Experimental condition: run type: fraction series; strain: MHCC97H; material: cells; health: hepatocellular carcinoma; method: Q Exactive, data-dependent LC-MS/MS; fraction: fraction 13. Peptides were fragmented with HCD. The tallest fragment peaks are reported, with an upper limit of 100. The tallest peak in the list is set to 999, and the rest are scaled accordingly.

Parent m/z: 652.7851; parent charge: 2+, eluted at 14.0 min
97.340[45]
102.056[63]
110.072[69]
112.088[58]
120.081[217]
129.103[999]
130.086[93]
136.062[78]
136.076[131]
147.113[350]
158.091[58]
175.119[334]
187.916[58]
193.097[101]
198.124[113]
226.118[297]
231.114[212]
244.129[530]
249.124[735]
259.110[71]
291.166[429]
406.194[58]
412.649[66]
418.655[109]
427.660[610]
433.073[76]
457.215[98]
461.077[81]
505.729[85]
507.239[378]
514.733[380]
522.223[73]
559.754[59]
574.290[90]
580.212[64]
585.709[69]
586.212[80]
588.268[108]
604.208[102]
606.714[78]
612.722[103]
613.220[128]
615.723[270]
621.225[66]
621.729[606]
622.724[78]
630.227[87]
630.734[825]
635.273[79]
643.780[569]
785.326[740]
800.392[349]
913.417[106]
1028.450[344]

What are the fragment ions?
147.11 = y1 +K, 291.17 = y3 +GS, 406.19 = y4 +D, 507.24 = y5 +T, 785.33 = y7 +YD, 913.42 = y8 +K, 457.22 = y8^2, 1028.45 = y9 +N(deam), 514.73 = y9^2, 588.27 = y10^2 +F, 129.10 = y1-H2O, 130.09 = y1-NH3, 505.73 = y9-H2O^2, 259.11 = b2-H2O, 102.06 = a1, 249.12 = a2, 643.78 = parent-H2O^2, 244.13 = N(deam)K internal, 120.08 = Imm-F, 136.08 = Imm-Y

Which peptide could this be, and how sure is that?
EFN(deam)KYDTDGSK
Posterior probability: 0.99
Runners-up: none found

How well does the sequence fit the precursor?
The expected m/z is 652.7857, making the error -0.9 ppm.

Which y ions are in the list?
y1, y3, y4, y5, y7, y8, y9 and y10.

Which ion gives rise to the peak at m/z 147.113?
For m/z 147.113, the assignment is y1: the last residue (K), charge 1+.